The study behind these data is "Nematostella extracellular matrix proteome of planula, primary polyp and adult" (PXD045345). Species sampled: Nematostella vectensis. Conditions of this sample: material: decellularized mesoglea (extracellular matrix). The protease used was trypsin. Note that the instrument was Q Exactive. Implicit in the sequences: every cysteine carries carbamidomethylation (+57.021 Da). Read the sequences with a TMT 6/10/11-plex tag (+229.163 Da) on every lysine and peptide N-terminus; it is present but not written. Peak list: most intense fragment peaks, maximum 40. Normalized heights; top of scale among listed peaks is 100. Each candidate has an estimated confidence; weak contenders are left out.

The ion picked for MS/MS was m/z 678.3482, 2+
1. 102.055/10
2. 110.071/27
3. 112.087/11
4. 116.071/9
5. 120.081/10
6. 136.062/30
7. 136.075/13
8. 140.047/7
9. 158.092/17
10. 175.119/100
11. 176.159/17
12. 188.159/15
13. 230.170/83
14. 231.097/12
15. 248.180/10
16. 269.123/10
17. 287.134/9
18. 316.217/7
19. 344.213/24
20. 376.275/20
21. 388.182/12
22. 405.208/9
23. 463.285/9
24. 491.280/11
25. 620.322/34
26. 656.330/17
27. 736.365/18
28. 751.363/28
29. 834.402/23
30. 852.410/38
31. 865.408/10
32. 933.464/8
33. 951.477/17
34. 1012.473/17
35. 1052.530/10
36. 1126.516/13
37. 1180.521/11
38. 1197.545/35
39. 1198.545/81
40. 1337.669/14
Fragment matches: immonium E = 102.055; immonium R-NH3 = 112.087; immonium F = 120.081; y1-NH3 = 158.092; y1 = 175.119; tag ion = 230.170; internal TE = 231.097; y2-NH3 = 287.134; a1 = 316.217; b1 = 344.213; y3-NH3 = 388.182; y3 = 405.208; a2 = 463.285; b2 = 491.280; b3 = 620.322; y6 = 736.365; b4 = 751.363; b5-H2O = 834.402; b5 = 852.410; y7 = 865.408; b6-H2O = 933.464; b6 = 951.477; y8 = 1012.473; b7 = 1052.530
Hits:
1) NFEMTVTER | very high
PTMs: only the fixed ones | Chemical formula: C55[13C]4H95N14[15N]O19S | Monoisotopic mass: 1354.6754 Da | Mass error: +4.8 ppm | Cleavages seen: 8 of 8 | Protein match: Intraflagellar transport protein 80 homolog (NEMVEDRAFT_v1g167102, A7S6M0) | Species: Nematostella vectensis